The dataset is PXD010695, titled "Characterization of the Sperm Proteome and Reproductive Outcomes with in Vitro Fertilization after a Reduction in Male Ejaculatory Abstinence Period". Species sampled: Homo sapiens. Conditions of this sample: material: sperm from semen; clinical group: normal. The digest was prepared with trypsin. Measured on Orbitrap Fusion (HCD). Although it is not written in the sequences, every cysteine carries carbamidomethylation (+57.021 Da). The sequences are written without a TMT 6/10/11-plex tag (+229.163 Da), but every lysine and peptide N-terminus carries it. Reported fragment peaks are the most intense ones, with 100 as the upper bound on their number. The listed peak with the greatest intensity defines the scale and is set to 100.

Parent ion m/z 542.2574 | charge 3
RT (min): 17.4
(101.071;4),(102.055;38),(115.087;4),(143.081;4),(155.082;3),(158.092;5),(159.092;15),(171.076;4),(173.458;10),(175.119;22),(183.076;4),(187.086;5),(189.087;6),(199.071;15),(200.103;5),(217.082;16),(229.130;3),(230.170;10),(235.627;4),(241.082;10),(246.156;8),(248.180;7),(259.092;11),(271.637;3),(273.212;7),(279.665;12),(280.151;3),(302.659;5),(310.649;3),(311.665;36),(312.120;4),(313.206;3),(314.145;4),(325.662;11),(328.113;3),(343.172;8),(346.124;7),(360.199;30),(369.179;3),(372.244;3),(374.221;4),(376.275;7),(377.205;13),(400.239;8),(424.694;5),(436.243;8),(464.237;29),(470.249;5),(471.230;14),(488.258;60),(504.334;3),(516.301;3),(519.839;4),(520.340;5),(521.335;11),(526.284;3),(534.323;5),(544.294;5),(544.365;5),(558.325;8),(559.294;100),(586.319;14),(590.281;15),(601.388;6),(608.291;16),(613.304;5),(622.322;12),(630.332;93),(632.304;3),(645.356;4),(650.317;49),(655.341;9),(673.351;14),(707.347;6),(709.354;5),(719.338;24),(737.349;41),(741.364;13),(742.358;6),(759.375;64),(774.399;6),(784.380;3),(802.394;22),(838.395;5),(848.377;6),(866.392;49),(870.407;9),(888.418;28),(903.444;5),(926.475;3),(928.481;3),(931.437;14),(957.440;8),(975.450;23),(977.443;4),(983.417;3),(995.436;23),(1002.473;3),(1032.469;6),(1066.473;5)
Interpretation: M[Oxidation]SWSEEAAQNAR
Est. probability: 0.99
Mass error: -0.6 ppm | Cleavages seen: 11 of 11 | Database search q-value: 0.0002 | Taxon: Homo sapiens | Order not shown by the fragments: none
Matched peaks: 175.119 is y_1; 246.156 is y_2; 360.199 is y_3; 488.258 is y_4; 559.294 is y_5; 280.151 is y_5 2+; 630.332 is y_6; 759.375 is y_7; 888.418 is y_8; 975.450 is y_9; 377.205 is b_1; 464.237 is b_2; 650.317 is b_3; 737.349 is b_4; 866.392 is b_5; 995.436 is b_6; 1066.473 is b_7; 158.092 is y_1-NH3; 229.130 is y_2-NH3; 343.172 is y_3-NH3; 470.249 is y_4-H2O; 471.230 is y_4-NH3; 271.637 is y_5-NH3 2+; 613.304 is y_6-NH3; 741.364 is y_7-H2O; 870.407 is y_8-H2O; 957.440 is y_9-H2O; 400.239 is b_2-CH4SO; 586.319 is b_3-CH4SO; 632.304 is b_3-H2O; 673.351 is b_4-CH4SO; 719.338 is b_4-H2O; 802.394 is b_5-CH4SO; 848.377 is b_5-H2O; 931.437 is b_6-CH4SO; 1002.473 is b_7-CH4SO; 436.243 is a_2; 622.322 is a_3; 709.354 is a_4; 838.395 is a_5; 115.087 is internal AA-CO; 143.081 is internal AA; 189.087 is internal SE-CO; 199.071 is internal SE-H2O; 200.103 is internal AQ; 217.082 is internal SE; 241.082 is internal EE-H2O; 259.092 is internal EE; 314.145 is internal AQN; 328.113 is internal SEE-H2O; 346.124 is internal SEE; 101.071 is Imm-Q; 102.055 is Imm-E; 159.092 is Imm-W; 230.170 is tag ion